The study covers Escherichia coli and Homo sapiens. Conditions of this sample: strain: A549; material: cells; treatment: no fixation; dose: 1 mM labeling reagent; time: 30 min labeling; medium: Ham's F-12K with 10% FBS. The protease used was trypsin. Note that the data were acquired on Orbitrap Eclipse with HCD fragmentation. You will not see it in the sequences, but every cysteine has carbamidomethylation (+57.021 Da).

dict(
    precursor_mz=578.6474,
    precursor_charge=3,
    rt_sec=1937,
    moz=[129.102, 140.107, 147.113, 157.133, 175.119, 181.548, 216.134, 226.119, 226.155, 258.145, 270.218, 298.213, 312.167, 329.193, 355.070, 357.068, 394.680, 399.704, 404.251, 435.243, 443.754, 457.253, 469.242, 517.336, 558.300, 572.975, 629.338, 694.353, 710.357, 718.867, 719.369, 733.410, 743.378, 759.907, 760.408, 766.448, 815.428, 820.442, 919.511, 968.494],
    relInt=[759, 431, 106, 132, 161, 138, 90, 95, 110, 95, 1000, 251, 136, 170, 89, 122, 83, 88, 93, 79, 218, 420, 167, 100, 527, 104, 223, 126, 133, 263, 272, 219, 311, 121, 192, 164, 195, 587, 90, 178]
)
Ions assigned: {"270.218": "a2", "558.300": "y6", "457.253": "y5", "743.378": "y8", "719.369": "y14^2 M+1", "718.867": "y14^2", "298.213": "b2", "629.338": "y7", "968.494": "y10", "329.193": "y3", "469.242": "int(PKNE)", "766.448": "b6", "175.119": "y1", "312.167": "y3-NH3", "710.357": "y14-NH3^2", "157.133": "a1", "694.353": "int(PKNEPQ)", "226.155": "int(PK)", "572.975": "precursor-NH3^3", "226.119": "int(PQ)"}
ID: K[+56.0262]LPKNEPQNATGAPGR [65%]; alternatively KLPK[+56.0262]NEPQNATGAPGR [5%]; alternatively [+56.0262]-KLPKNEPQNATGAPGR [5%]